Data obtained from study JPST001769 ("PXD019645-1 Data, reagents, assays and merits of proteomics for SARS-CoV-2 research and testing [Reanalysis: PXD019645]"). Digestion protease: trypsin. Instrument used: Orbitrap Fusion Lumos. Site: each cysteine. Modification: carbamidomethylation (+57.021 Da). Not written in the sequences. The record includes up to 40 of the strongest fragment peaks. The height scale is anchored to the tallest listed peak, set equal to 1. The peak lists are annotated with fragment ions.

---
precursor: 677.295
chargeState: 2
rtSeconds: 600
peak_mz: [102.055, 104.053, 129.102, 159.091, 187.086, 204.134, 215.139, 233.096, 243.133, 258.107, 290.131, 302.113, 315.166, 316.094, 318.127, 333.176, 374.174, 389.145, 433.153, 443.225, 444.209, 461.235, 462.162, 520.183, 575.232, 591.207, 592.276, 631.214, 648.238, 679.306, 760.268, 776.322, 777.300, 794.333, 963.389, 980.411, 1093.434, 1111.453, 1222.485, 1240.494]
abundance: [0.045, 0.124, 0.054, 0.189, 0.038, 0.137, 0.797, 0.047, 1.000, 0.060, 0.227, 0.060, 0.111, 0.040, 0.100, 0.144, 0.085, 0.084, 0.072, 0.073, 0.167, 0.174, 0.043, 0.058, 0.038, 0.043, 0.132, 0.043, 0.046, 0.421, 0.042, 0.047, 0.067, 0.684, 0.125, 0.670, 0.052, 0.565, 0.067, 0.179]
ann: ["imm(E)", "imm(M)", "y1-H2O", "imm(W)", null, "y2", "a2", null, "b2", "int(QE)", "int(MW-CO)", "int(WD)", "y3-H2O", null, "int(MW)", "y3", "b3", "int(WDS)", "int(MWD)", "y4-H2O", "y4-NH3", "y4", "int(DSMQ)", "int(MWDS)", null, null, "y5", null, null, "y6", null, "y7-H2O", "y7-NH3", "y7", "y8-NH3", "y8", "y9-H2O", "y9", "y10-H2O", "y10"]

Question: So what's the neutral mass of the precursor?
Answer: 1352.575 Da, calculated as (m/z − 1.00728) × 2.

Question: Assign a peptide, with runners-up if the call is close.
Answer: {"IEMWDSMQEGK": 0.99}

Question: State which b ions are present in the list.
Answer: b2 and b3.

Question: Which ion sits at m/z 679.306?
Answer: m/z 679.306, ion y6, the last 6 residues (SMQEGK), charge 1+.

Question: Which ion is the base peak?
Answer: The peak at m/z 243.133 is b2: the first 2 residues (IE), charge 1+.